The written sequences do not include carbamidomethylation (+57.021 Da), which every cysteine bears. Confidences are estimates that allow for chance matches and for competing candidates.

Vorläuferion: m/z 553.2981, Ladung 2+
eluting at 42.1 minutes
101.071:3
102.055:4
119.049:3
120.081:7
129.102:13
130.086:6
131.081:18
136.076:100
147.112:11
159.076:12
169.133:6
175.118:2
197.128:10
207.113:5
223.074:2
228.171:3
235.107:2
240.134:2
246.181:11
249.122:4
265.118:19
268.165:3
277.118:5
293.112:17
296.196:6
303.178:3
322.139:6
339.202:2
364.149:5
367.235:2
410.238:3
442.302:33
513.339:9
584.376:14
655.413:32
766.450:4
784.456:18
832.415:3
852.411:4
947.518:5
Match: SAYEAAAPVVK
Match probability: 0.99
Other candidates: none in contention
Modified residues: none
Molecular formula: C50H80N12O16
Explained intensity: 91%
Bonds covered: 8 of 10
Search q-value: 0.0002
Residues the ladder does not order: S1-A2, P8-V9
What each peak is:
- 102.055: E immonium
- 129.102: y1-H2O
- 130.086: y1-NH3
- 131.081: a2
- 136.076: Y immonium
- 147.112: y1
- 159.076: b2
- 169.133: internal PV-CO
- 197.128: internal PV
- 207.113: internal AY-CO
- 228.171: y2-H2O
- 235.107: internal AY
- 240.134: internal AAP
- 246.181: y2
- 265.118: internal YE-CO
- 268.165: internal APV
- 293.112: internal YE
- 296.196: internal PVV
- 322.139: b3
- 339.202: internal AAPV
- 364.149: internal AYE
- 367.235: internal APVV
- 442.302: y4
- 513.339: y5
- 584.376: y6
- 655.413: y7
- 766.450: y8-H2O
- 784.456: y8
- 947.518: y9

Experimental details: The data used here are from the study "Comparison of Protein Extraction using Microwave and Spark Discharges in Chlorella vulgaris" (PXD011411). Sample species: Chlorella vulgaris. The sample: material: whole cells; treatment: spark discharge; extract: pellet; time: directly processed. The proteins were cleaved with trypsin. Fragment spectra were generated by HCD and measured on Q Exactive.